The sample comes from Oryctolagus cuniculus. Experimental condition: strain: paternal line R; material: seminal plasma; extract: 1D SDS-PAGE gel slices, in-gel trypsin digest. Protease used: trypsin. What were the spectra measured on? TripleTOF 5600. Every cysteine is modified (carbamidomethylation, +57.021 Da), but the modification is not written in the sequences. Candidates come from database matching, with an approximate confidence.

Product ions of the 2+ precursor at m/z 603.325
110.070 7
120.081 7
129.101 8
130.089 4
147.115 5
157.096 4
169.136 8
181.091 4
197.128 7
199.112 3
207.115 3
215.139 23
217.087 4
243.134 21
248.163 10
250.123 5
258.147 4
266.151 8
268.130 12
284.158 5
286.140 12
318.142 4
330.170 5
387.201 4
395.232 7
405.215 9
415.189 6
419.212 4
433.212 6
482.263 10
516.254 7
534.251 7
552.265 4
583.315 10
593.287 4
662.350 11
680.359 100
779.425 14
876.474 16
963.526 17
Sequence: LESPVPTSFTK, confident, 99%
Mods: none
Molecular formula: C55H88N12O18
Share of listed intensity explained: 71%
Bond coverage: 9 of 10
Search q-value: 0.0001
Protein: alpha-L-fucosidase (FUCA1, A0A5F9C906)
Residues: 397-407
Peak assignments:
F immonium	120.081
y1-NH3+	130.089
y1+	147.115
a2+	215.139
b2+	243.134
y2+	248.163
int PTS-H2O	268.130
int PTS	286.140
b3+	330.170
y3+	395.232
int PTSF	433.212
y4+	482.263
y5+	583.315
y6-H2O+	662.350
y6+	680.359
y7+	779.425
y8+	876.474
y9+	963.526